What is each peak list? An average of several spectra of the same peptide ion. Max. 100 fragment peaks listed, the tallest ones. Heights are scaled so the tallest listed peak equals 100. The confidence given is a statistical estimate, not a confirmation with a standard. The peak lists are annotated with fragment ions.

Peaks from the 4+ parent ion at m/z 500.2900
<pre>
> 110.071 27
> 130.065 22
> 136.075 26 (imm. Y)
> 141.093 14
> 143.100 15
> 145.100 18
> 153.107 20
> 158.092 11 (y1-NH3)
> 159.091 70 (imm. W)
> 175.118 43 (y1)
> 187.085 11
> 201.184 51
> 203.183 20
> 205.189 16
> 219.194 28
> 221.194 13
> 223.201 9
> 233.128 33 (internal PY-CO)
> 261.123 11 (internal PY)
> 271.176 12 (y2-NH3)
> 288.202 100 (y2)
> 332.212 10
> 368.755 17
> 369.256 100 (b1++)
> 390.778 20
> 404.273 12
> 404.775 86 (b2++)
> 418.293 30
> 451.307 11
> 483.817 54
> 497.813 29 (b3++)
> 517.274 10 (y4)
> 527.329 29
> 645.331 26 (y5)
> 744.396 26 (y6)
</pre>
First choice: (itraq8)-K(itraq8)AWPYVQNDLR [99%]
Mods: an iTRAQ 8-plex tag on the N-terminus and an iTRAQ 8-plex tag on K1
Share of listed intensity explained: 57%
Bonds covered: 8 of 10
Stretches of unproven order: P4-Y5, N8-D9

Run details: Sample origin: Arabidopsis thaliana. Fragmentation by HCD.